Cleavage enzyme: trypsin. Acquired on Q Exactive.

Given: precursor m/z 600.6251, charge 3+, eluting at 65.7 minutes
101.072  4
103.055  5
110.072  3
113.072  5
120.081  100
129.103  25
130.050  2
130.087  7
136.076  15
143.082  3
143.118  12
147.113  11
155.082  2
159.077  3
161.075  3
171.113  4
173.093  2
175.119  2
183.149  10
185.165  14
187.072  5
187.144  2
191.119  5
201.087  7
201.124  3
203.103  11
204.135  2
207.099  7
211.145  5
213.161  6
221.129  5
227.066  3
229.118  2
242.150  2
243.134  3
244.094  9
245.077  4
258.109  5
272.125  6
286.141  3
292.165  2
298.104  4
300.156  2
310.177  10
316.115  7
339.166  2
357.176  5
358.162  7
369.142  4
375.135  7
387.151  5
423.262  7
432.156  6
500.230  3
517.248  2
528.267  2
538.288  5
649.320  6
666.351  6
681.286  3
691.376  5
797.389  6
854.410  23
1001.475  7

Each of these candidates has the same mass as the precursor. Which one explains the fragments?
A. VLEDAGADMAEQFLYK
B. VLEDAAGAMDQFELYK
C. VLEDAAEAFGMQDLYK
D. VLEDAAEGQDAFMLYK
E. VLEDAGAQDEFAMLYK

C
Series b and y, matched ions: 5 for A, 5 for B, 10 for C, 5 for D and 5 for E.

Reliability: high
Assigned peaks: 101.072 imm Q | 120.081 imm F | 129.103 y1-H2O | 130.087 y1-NH3 | 136.076 imm Y | 143.082 int AA | 147.113 y1 | 159.077 int DA-CO | 173.093 int AE-CO | 185.165 a2 | 187.072 int DA | 201.087 int AE | 201.124 int DL-CO | 213.161 b2 | 227.066 int ED-H2O | 229.118 int DL | 243.134 int LE | 244.094 int QD | 245.077 int ED | 258.109 int DAA | 272.125 int AAE | 292.165 y2-H2O | 298.104 int EDA-H2O | 310.177 y2 | 316.115 int EDA | 357.176 int QDL | 358.162 int LED | 375.135 int MQD | 387.151 int EDAA | 423.262 y3 | 432.156 int GMQD | 528.267 b5 | 538.288 y4 | 649.320 y5-NH3 | 666.351 y5 | 797.389 y6 | 854.410 y7 | 1001.475 y8